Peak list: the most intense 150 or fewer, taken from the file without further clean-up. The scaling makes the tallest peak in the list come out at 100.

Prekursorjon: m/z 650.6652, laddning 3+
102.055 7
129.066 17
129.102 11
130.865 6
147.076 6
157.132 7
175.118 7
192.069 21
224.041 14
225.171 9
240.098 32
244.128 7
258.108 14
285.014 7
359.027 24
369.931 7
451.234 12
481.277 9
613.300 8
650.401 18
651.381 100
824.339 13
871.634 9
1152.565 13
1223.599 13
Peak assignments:
| m/z | ion |
|---|---|
| 175.118 | y1 |
| 451.234 | y3 |
| 824.339 | y6 |
| 1152.565 | y9 |
| 1223.599 | y10 |
| 258.108 | b2 |
| 240.098 | b2-H2O |
| 102.055 | a1 |
| 244.128 | internal-TAA |
Best candidate: EQLTAAIASLKEEDFER (confidence 0.90)
Theoretical neutral mass: 1948.9742 Da
Backbone bonds with an ion: 6 of 16
From protein: Uncharacterized protein YuaE (yuaE, O32078)
Residues: 106-122
Neutral mass: 1948.974 Da
Stretches of unproven order: E1-Q2, L3-I7, S9-K11, E12-D14, F15-E16

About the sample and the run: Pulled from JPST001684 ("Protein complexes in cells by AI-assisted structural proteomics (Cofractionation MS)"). Taxon: Bacillus subtilis subsp. subtilis str. 168. The sample: strain: 168. Proteolysis was carried out with trypsin. Source instrument: Q Exactive.